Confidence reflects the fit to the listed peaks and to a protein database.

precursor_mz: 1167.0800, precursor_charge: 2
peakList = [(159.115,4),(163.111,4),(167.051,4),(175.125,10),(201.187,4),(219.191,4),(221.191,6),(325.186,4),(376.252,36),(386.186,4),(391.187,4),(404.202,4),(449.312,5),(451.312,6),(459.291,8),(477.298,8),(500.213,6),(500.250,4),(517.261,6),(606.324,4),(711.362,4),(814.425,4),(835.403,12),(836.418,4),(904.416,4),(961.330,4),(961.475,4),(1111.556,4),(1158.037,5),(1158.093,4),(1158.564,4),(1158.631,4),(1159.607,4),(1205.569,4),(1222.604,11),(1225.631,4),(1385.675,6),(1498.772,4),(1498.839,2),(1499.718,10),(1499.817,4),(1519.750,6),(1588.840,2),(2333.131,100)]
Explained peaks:
- 325.186: int. PLN
- 376.252: b(1)
- 386.186: y(3)-NH3
- 459.291: b(2)-H2O
- 477.298: b(2)
- 517.261: y(4)
- 814.425: y(7)
- 835.403: b(5)
- 961.475: y(8)
- 1111.556: b(7)
- 1158.093: p-H2O++
- 1158.564: p-NH3++
- 1205.569: y(10)-NH3
- 1222.604: y(10)
- 1385.675: y(11)
- 1498.772: y(12)
- 1519.750: b(10)
What it could be:
- [iTRAQ8plex]-ATENDIYNFFSPLNPMR: confident, 99%
Molecular formula: C98[13C]7H157N26[15N]O31S
Mass error: -0.4 ppm
Share of listed intensity explained: 37%
Backbone bonds with an ion: 8 of 16
Measured neutral mass: 2332.145 Da
Residues whose order the peaks leave open: E3-D5, N8-F9, S11-L13, N14-R17

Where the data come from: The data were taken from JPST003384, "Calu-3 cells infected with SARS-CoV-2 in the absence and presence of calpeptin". Sample species: Homo sapiens. Recorded for this sample: strain: Calu-3; material: cells. The enzyme used for digestion was trypsin. Recorded on TripleTOF 5600.